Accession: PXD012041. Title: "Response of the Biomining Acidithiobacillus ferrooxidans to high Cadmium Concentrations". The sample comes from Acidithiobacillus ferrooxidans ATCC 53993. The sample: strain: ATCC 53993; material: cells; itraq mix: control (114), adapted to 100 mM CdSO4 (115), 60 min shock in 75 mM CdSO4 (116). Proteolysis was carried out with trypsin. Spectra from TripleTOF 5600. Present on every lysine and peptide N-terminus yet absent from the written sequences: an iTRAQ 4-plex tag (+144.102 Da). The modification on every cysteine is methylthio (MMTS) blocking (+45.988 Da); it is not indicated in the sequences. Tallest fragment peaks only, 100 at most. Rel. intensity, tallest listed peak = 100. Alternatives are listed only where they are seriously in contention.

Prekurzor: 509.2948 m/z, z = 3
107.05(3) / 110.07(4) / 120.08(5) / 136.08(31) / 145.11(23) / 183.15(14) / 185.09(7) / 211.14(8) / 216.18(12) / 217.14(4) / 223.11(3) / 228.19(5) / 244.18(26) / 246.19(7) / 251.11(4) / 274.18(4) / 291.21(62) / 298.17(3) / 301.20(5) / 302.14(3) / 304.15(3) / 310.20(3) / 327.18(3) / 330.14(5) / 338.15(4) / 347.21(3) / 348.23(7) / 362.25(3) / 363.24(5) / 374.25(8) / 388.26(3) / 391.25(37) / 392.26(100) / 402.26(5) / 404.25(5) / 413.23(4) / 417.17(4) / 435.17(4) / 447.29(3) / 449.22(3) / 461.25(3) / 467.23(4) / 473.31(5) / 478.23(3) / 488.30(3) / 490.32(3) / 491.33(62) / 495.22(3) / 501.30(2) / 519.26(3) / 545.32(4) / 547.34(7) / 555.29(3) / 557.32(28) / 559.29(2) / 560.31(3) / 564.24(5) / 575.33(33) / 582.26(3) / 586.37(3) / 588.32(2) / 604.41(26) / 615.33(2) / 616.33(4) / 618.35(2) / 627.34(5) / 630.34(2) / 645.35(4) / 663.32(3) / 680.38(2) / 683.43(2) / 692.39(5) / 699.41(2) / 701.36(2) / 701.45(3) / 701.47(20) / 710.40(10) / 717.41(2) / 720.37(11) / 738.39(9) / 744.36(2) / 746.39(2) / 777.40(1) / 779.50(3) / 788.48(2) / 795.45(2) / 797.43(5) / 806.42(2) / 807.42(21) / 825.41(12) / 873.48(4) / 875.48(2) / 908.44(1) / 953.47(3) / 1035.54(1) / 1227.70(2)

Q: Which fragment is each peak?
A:
ion	m/z
y1 +K	291.21
y2 +T	392.26
y3 +V	491.33
y4 +L	604.41
y5 +P	701.47
b1 +V	244.18
b2 +F	391.25
b3 +P	488.30
b4 +S	575.33
b5 +Y	738.39
b6 +S	825.41
y2-H2O	374.25
y3-H2O	473.31
b4-H2O	557.32
b6-H2O	807.42
a1	216.18
a4	547.34
a5	710.40
a6	797.43
int(PL-CO)	183.15
int(PS)	185.09
int(PL)	211.14
int(FPSY)	495.22
imm(F)	120.08
imm(Y)	136.08

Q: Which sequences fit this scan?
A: VFPSYSPLVTK
Confidence in the match: firm
Lower-ranked matches: none in contention